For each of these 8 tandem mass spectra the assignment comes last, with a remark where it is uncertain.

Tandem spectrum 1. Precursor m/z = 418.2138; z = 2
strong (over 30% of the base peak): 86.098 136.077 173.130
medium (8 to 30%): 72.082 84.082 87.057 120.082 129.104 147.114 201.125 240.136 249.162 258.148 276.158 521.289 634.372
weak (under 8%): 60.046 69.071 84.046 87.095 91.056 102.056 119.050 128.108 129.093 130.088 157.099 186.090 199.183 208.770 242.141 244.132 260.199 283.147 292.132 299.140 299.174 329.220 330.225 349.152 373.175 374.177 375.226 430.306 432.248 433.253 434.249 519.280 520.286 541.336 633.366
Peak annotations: -
Candidate sequences: unassigned

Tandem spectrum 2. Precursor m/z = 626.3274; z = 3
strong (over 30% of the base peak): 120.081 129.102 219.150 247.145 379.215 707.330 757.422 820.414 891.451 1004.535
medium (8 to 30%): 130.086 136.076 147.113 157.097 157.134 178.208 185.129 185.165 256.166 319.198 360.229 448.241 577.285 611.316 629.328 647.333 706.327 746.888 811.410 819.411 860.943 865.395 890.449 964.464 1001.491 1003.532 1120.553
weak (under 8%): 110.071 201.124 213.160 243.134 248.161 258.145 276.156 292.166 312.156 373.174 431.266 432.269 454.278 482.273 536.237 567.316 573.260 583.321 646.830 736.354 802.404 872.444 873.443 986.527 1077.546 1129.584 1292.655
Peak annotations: 147.113 (y1 +K) | 276.156 (y2 +E) | 757.422 (y6) | 379.215 (y6²⁺) | 872.444 (y7 +D) | 1001.491 (y8 +E) | 1129.584 (y9 +K) | 1292.655 (y10 +Y) | 646.830 (y10²⁺) | 746.888 (y12²⁺ +SL) | 811.410 (y13²⁺ +E) | 860.943 (y14²⁺ +V) | 1004.535 (b8) | 129.102 (y1-H2O) | 130.086 (y1-NH3) | 258.145 (y2-H2O) | 802.404 (y13-H2O²⁺) | 986.527 (b8-H2O) | 373.174 (KED internal) | 482.273 (PREV internal) | 536.237 (YKED internal) | 611.316 (PREVE internal) | 136.076 (Imm-Y) | 647.333 (y10²⁺+i) | 873.443 (y7+i)
Candidate sequences:
1. [Acetyl]-LVESLYKEDPREVEK as its M+1 isotope, 99%
PTMs: acetylation on the N-terminus | Cleavages seen: 10 of 14 | Stretches of unproven order: S4-L5, P10-V13

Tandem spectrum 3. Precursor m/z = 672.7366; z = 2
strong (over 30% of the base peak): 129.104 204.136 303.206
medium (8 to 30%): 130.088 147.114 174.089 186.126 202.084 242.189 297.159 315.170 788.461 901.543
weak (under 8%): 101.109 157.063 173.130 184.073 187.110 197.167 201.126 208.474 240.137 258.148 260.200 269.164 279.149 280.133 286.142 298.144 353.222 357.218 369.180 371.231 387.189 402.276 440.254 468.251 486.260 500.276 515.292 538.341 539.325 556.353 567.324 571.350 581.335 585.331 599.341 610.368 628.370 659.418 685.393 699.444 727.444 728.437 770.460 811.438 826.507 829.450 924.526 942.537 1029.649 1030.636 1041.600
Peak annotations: -
Candidate sequences: unidentified

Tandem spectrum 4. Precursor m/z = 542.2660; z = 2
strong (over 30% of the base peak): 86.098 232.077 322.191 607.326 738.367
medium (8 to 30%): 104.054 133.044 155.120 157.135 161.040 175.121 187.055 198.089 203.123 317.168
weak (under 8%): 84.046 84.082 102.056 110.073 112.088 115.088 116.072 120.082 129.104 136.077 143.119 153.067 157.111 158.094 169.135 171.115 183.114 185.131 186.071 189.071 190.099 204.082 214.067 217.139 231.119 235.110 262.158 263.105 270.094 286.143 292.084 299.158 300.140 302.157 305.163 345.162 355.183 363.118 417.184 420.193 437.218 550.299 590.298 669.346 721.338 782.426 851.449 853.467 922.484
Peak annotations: 175.121 (y1 +R) | 322.191 (y2 +F) | 437.218 (y3 +D) | 550.299 (y4 +L) | 607.326 (y5 +G) | 738.367 (y6 +M) | 851.449 (y7 +I) | 922.484 (y8 +A) | 232.077 (b2 +C[Carbamidomethyl]A) | 345.162 (b3 +I) | 157.111 (y1-H2O) | 158.094 (y1-NH3) | 305.163 (y2-NH3) | 420.193 (y3-NH3) | 590.298 (y5-NH3) | 721.338 (y6-NH3) | 214.067 (b2-H2O) | 133.044 (a1) | 204.082 (a2) | 317.168 (a3) | 143.119 (GL-CO internal) | 157.135 (AI-CO internal) | 171.115 (GL internal) | 185.131 (AI internal) | 189.071 (MG internal) | 235.110 (DF-CO internal) | 263.105 (DF internal) | 286.143 (GLD internal) | 302.157 (IMG internal) | 417.184 (MGLD internal) | 86.098 (Imm-L/I) | 104.054 (Imm-M) | 112.088 (Imm-R-NH3) | 120.082 (Imm-F)
Candidate sequences:
1. C[Carbamidomethyl]AIMGLDFR as its M+1 isotope, 99%
PTMs: carbamidomethylation on C1 | Cleavages seen: 8 of 8 | Stretches of unproven order: none

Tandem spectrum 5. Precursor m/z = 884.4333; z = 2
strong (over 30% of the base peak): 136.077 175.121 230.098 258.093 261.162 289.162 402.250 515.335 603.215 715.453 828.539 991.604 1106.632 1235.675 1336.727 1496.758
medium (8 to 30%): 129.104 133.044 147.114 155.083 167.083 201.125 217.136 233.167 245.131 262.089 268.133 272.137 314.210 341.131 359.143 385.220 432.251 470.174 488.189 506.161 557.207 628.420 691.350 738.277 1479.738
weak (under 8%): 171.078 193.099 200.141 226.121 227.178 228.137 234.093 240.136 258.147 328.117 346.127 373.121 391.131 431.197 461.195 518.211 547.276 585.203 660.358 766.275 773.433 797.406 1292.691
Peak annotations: 175.121 (y1 +R) | 289.162 (y2 +N) | 402.250 (y3 +L) | 515.335 (y4 +I) | 628.420 (y5 +L) | 715.453 (y6 +S) | 828.539 (y7 +L) | 991.604 (y8 +Y) | 1106.632 (y9 +D) | 1235.675 (y10 +E) | 1336.727 (y11 +T) | 1496.758 (y12 +C[Carbamidomethyl]) | 797.406 (y13²⁺ +P) | 272.137 (y2-NH3) | 385.220 (y3-NH3) | 660.358 (y11-NH3²⁺) | 1479.738 (y12-NH3) | 200.141 (LN-CO internal) | 201.125 (LS internal) | 227.178 (LI internal) | 228.137 (LN internal) | 230.098 (PC[Carbamidomethyl]-CO internal) | 234.093 (C[Carbamidomethyl]T-CO internal) | 258.093 (PC[Carbamidomethyl] internal) | 262.089 (C[Carbamidomethyl]T internal) | 314.210 (LSL internal) | 328.117 (TED-H2O internal) | 341.131 (PC[Carbamidomethyl]T-H2O internal) | 346.127 (TED internal) | 359.143 (PC[Carbamidomethyl]T internal) | 373.121 (C[Carbamidomethyl]TE-H2O internal) | 391.131 (C[Carbamidomethyl]TE internal) | 488.189 (PC[Carbamidomethyl]TE internal) | 506.161 (C[Carbamidomethyl]TED internal) | 603.215 (PC[Carbamidomethyl]TED internal) | 766.275 (PC[Carbamidomethyl]TEDY internal) | 133.044 (Imm-C(cam)) | 136.077 (Imm-Y)
Candidate sequences:
1. [Acetyl]-MPC[Carbamidomethyl]TEDYLSLILNR as its M+1 isotope, 99%
PTMs: acetylation on the N-terminus and carbamidomethylation on C3 | Cleavages seen: 13 of 13 | Stretches of unproven order: none

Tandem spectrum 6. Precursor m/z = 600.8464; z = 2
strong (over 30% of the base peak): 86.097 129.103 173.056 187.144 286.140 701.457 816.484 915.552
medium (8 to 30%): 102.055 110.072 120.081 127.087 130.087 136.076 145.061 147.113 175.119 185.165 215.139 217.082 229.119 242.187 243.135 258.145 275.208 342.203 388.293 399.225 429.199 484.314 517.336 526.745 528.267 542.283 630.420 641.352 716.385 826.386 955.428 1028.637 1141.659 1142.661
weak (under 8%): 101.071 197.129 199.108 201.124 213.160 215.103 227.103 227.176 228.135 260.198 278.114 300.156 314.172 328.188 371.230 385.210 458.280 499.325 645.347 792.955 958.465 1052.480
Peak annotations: 147.113 (y1 +K) | 275.208 (y2 +K) | 388.293 (y3 +L) | 517.336 (y4 +E) | 630.420 (y5 +I) | 701.457 (y6 +A) | 816.484 (y7 +D) | 915.552 (y8 +V) | 458.280 (y8²⁺) | 1028.637 (y9 +I) | 129.103 (y1-H2O) | 130.087 (y1-NH3) | 499.325 (y4-H2O) | 286.140 (VDA internal) | 300.156 (DAI internal) | 314.172 (AIE internal) | 328.188 (IVD internal) | 371.230 (ELK internal) | 399.225 (IVDA internal) | 429.199 (DAIE internal) | 484.314 (IELK internal) | 86.097 (Imm-L/I) | 102.055 (Imm-E)
Candidate sequences:
1. [Acetyl]-EIVDAIELKK as its M+1 isotope, 90%
PTMs: acetylation on the N-terminus | Cleavages seen: 9 of 9 | Stretches of unproven order: none

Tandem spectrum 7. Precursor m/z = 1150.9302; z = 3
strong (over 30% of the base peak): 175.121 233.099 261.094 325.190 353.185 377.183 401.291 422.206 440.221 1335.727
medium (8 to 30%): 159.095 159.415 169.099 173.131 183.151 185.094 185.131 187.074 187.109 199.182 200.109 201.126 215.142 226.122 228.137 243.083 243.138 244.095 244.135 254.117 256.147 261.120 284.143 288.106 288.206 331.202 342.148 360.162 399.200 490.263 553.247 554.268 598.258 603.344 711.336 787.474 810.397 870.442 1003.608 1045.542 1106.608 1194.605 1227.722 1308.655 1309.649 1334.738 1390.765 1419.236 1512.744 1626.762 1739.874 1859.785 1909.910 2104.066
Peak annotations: -
Candidate sequences: unassigned

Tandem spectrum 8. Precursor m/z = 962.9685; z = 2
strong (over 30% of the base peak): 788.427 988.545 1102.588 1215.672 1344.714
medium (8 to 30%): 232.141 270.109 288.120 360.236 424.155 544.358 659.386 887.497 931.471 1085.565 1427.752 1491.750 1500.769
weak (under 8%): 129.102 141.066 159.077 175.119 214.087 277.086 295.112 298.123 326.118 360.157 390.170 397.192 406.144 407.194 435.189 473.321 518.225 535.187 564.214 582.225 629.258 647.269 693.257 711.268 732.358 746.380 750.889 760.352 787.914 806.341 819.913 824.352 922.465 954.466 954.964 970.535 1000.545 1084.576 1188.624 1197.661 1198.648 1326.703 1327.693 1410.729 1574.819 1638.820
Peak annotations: -
Candidate sequences: no reliable match

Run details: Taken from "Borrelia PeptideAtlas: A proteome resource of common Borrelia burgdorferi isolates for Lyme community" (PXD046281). The specimen is from Borreliella burgdorferi. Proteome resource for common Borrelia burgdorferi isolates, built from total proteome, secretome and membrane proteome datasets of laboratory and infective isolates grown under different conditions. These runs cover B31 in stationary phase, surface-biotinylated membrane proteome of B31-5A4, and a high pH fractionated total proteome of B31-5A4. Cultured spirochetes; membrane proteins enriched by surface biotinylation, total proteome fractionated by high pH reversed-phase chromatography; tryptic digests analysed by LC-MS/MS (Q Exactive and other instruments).